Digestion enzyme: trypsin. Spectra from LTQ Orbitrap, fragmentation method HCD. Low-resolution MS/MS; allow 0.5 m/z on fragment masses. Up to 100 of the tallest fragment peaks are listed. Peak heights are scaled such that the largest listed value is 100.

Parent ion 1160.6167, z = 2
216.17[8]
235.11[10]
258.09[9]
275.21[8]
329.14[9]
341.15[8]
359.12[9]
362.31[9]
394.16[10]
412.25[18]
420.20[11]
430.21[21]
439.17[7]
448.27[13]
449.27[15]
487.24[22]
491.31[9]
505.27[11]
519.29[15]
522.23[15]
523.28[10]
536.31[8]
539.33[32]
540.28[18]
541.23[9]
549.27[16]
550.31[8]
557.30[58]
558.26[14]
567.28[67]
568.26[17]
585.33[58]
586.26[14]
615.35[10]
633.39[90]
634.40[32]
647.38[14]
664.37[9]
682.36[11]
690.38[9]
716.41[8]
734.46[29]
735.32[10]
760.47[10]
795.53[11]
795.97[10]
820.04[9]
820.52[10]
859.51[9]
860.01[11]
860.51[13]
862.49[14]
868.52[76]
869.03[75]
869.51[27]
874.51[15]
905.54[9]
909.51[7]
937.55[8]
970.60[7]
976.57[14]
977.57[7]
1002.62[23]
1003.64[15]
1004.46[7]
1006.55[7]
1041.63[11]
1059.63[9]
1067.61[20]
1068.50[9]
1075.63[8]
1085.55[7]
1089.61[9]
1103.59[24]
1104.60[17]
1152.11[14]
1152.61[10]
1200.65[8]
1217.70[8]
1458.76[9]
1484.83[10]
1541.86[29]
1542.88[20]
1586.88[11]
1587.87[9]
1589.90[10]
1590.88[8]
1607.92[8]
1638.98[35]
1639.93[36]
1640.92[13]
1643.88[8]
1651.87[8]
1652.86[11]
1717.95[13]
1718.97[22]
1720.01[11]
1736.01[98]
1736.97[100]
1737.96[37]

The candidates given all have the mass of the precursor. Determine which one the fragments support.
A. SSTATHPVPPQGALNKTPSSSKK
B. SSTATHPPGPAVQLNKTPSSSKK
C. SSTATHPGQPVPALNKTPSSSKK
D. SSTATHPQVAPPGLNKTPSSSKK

Chosen: B (SSTATHPPGPAVQLNKTPSSSKK).

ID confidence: 99%
Assigned peaks: 1736.97 = y17+ isotope, 1736.01 = y17+, 633.39 = y6+, 868.52 = y17++, 567.28 = b6-H2O+, 585.33 = b6+, 557.30 = a6+, 1639.93 = y16+ isotope, 1638.98 = y16+, 634.40 = y6+ isotope, 734.46 = y7+, 1541.86 = y15+, 1103.59 = b12+, 1718.97 = y17-NH3+, 430.21 = b5-H2O+, 1542.88 = y15+ isotope, 1104.60 = b12+ isotope, 568.26 = b6-H2O+ isotope, 449.27 = y4+, 519.29 = y5-NH3+, 976.57 = y9+, 862.49 = y8+, 586.26 = b6+ isotope, 448.27 = b5+, 1717.95 = y17-H2O+, 682.36 = b7+, 1586.88 = b16+, 420.20 = a5+, 1720.01 = y17-NH3+ isotope, 735.32 = y7+ isotope, 615.35 = y6-H2O+, 1484.83 = y14+, 664.37 = b7-H2O+, 820.04 = y16++, 1458.76 = b15+, 1089.61 = y10+, 258.09 = b3-H2O+, 1587.87 = b16+ isotope, 905.54 = a10+, 362.31 = y3+, 329.14 = b4-H2O+, 1217.70 = y11+, 1200.65 = y11-NH3+, 716.41 = y7-H2O+, 536.31 = y5+, 1075.63 = a12+, 275.21 = y2+, 1085.55 = b12-H2O+, 977.57 = y9+ isotope